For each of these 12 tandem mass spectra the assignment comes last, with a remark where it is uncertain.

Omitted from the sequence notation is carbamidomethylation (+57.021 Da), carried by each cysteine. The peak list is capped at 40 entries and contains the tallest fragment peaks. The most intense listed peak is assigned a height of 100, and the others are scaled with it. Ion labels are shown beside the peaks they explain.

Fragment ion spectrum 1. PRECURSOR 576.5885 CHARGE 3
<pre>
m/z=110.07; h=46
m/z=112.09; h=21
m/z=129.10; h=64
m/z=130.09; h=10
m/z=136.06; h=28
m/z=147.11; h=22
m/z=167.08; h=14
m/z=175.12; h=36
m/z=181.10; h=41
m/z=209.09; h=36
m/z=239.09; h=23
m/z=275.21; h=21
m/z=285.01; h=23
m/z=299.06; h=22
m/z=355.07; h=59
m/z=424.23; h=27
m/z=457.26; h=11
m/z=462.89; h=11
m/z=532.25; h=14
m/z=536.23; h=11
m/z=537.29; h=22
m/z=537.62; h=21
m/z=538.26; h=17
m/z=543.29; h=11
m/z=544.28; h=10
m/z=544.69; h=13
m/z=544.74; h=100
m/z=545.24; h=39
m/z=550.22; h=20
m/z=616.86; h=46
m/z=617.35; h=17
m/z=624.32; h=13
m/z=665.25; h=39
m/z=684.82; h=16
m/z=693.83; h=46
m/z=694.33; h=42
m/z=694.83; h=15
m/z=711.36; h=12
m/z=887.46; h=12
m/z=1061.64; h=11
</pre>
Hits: none found

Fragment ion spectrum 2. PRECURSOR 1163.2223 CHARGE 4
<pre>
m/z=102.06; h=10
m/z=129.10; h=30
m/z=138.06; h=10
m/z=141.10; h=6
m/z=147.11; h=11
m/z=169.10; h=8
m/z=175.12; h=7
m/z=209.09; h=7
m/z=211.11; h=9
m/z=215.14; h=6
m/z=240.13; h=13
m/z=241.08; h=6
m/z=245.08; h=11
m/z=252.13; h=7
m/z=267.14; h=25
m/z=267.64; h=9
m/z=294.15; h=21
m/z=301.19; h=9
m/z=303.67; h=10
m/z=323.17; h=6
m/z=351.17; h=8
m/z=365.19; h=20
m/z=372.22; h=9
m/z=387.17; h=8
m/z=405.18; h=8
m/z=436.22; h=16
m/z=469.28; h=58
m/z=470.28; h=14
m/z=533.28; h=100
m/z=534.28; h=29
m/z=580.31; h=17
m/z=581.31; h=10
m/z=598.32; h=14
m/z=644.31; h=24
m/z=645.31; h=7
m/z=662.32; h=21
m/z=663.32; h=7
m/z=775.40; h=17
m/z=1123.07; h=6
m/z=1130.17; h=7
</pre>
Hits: not identified

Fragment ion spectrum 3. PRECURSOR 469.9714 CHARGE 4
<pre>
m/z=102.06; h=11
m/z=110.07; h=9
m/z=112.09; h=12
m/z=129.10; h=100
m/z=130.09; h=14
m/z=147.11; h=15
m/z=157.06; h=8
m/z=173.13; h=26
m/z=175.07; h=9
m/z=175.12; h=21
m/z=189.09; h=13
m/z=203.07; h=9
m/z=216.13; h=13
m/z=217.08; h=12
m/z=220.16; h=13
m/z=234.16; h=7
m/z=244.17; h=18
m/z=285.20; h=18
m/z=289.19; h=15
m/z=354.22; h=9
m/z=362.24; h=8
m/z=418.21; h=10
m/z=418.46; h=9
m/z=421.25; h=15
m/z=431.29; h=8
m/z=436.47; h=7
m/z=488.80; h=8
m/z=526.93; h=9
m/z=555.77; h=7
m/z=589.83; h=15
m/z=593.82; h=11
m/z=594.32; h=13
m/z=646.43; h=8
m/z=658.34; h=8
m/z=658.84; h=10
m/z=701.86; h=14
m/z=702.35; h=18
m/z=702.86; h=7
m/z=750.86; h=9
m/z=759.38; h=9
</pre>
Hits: unknown

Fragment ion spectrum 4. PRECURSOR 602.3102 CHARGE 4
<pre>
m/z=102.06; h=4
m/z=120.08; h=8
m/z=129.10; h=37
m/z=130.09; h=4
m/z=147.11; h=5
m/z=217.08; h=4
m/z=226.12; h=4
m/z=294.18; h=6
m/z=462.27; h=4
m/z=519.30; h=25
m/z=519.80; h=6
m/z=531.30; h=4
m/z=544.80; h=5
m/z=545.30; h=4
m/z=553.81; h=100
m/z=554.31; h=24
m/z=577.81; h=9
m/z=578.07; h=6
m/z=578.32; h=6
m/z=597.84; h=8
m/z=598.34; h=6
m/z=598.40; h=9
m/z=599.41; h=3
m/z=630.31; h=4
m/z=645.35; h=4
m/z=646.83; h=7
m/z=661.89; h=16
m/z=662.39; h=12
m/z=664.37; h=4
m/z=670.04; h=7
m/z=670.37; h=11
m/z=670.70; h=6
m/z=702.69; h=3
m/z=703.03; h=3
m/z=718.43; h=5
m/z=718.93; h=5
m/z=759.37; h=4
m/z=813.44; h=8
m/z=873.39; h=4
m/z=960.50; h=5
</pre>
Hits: no peptide assigned

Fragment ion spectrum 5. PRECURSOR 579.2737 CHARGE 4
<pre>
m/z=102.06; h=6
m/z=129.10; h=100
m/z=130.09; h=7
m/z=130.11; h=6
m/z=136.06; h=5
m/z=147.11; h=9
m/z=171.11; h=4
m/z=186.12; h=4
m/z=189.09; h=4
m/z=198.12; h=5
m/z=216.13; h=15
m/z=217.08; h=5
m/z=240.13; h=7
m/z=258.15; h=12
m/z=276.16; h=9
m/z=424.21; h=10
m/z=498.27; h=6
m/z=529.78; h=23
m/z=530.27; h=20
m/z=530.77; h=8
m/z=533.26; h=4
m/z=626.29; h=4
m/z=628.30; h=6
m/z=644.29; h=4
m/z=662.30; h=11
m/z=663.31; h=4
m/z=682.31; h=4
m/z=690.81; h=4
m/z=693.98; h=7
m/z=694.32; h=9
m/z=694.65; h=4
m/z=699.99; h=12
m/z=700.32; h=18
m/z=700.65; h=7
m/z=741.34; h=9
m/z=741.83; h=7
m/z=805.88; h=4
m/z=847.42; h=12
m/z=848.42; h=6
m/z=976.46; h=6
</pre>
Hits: unknown

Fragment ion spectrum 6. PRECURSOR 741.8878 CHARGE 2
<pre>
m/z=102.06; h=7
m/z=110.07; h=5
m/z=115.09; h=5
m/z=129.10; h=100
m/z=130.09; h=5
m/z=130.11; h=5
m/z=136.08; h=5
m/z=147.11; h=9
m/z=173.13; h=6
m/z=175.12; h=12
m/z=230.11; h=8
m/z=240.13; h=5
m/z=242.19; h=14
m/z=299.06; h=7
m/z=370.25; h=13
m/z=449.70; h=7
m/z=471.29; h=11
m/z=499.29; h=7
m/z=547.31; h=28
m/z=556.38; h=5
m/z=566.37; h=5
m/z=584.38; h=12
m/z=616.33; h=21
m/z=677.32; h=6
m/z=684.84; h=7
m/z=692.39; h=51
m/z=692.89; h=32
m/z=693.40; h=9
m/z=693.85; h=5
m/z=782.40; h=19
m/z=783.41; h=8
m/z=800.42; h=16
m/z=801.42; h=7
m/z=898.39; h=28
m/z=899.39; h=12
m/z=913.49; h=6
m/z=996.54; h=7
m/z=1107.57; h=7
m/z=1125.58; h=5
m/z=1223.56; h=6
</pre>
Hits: unassigned

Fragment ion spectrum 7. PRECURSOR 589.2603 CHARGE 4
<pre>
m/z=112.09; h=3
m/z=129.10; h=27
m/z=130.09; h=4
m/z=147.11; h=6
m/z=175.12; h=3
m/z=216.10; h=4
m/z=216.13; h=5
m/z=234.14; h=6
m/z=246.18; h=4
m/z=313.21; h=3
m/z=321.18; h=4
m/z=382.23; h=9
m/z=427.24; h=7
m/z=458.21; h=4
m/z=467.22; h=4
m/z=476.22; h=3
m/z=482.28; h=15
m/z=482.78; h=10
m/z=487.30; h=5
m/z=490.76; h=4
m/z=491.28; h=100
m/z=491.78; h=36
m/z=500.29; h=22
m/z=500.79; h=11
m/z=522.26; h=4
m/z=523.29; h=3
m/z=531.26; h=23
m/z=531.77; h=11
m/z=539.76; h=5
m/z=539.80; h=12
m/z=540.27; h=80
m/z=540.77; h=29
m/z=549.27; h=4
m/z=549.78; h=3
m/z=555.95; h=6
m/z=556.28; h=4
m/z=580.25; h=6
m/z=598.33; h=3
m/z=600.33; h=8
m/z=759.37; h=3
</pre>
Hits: not identified

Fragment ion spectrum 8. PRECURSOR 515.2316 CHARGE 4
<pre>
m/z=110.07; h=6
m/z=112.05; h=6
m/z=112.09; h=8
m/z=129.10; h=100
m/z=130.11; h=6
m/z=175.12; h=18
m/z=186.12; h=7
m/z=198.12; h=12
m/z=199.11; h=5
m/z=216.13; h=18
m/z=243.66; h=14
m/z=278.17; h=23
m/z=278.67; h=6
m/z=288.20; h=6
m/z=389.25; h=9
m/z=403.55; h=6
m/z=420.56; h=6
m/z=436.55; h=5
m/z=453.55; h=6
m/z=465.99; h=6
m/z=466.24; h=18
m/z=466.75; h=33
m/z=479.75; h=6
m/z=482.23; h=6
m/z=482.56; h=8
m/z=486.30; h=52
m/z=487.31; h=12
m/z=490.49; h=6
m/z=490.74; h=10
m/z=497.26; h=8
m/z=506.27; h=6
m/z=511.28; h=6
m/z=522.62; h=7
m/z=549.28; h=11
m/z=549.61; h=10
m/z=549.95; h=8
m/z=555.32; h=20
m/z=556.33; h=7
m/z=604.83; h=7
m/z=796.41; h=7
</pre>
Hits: unknown

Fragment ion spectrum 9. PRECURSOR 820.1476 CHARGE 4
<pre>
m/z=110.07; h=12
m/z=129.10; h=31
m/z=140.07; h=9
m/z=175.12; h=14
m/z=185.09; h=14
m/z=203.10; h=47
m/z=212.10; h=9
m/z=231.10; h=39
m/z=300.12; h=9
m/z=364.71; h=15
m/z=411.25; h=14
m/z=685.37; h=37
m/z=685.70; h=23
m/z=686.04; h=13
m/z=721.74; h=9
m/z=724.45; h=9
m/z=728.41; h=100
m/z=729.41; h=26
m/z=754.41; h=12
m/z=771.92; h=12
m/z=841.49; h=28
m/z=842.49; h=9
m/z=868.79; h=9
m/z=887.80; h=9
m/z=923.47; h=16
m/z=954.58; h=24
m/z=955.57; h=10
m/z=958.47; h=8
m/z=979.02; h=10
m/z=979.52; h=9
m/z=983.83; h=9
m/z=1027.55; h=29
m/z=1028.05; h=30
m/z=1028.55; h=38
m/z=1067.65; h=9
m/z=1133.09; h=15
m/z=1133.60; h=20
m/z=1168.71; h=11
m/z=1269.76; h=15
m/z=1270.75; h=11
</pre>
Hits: none found

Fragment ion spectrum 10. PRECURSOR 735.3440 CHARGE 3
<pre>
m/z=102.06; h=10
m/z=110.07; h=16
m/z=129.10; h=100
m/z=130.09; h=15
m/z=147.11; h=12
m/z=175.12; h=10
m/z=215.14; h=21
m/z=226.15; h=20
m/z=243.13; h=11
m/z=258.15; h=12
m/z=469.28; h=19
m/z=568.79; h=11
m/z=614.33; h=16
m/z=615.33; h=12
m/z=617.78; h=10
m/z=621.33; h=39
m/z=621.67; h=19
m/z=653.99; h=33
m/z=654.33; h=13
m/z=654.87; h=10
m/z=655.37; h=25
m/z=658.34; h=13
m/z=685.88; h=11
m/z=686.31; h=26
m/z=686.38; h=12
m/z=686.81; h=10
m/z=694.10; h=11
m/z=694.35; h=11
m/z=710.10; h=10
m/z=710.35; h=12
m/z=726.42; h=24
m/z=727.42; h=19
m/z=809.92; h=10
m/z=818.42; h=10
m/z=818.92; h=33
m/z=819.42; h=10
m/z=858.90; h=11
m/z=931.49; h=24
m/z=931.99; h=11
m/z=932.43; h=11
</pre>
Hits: no confident match

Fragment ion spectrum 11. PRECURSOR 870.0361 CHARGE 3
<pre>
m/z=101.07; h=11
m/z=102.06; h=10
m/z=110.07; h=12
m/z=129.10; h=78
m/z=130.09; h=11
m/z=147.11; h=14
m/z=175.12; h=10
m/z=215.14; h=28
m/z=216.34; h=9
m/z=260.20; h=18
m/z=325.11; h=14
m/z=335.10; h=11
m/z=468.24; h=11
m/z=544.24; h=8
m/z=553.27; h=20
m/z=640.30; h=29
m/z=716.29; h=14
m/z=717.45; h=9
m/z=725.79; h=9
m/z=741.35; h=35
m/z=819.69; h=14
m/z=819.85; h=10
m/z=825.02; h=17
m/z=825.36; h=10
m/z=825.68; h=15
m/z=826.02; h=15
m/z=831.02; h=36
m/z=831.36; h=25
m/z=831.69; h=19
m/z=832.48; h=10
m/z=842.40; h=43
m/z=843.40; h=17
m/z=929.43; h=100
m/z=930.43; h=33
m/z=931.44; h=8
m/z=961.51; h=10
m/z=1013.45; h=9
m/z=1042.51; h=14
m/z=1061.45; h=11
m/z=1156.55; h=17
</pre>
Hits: none found

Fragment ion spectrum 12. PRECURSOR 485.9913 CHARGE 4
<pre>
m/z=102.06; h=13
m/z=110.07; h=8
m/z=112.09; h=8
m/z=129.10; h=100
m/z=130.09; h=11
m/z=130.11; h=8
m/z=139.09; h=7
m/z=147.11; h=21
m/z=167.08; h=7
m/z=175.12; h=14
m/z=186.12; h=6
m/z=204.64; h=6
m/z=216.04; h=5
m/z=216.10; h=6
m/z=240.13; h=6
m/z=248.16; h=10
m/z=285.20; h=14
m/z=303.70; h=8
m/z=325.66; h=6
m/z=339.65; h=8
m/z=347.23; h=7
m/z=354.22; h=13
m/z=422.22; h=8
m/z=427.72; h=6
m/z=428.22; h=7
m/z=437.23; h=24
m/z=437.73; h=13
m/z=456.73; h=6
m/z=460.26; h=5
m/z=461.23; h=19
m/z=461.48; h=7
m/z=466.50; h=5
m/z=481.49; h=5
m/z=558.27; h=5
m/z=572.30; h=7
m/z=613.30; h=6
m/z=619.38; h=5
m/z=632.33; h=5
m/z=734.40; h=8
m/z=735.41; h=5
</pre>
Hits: no reliable match

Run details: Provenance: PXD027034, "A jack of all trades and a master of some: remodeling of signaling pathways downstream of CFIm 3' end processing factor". The origin of the sample is Homo sapiens. The study examines the signalling pathways downstream of the mammalian 3' end processing factor CFIm. Human cell lines with siRNA knockdown or stable overexpression of CFIm25 (NUDT21) or CFIm68 (CPSF6) were profiled by multi-omics, including TMT-labelled proteome and phosphoproteome analysis. These runs are phosphopeptide-enriched TMT pools that each combine several conditions. Urea lysis, reduction and alkylation, Lys-C/trypsin digestion, C18 desalting, TMT 6-plex labelling, IMAC phosphopeptide enrichment; nano-LC C18 90 min gradient, Q Exactive HF, top-10 data-dependent acquisition. Data were collected on Q Exactive HF. Fragment tolerance: 0.5 m/z.